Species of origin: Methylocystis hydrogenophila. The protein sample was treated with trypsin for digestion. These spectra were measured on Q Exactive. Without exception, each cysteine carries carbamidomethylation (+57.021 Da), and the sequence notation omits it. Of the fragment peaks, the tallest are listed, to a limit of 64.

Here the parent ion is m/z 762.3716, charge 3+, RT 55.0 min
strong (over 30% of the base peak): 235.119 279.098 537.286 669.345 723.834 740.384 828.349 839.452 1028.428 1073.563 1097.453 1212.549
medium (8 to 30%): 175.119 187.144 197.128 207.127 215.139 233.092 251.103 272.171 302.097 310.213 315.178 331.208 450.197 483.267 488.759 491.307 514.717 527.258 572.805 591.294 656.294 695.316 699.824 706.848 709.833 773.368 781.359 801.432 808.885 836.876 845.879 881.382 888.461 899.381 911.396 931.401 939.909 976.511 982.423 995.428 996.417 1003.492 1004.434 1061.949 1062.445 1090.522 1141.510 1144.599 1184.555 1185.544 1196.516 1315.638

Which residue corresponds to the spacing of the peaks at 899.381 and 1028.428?
Spacing 129.047 -> glutamate (E), residue mass 129.043.

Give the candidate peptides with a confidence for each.
SARPDEGDAEIAPHVAWGPGPR
Reliability: 99%

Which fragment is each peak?
y1	175.119
int PH	235.119
y2	272.171
int DEG	302.097
b3	315.178
b9++	450.197
y5	483.267
y9++	488.759
b10++	514.717
b5	527.258
y10++	537.286
y11++	572.805
b6	656.294
y6	669.345
b7-H2O	695.316
b14++	723.834
y7	740.384
b15++	773.368
b16++	808.885
b8	828.349
y8	839.452
b9-H2O	881.382
b9	899.381
y9	976.511
b10	1028.428
y10	1073.563
b11	1141.510
y11	1144.599
a12	1184.555
b12	1212.549

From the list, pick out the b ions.
b3, b5, b6, b8, b9, b10, b11, b12, b14, b15 and b16.

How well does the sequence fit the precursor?
Error -2.4 ppm vs. calculated m/z 762.3734.

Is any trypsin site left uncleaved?
Zero missed sites.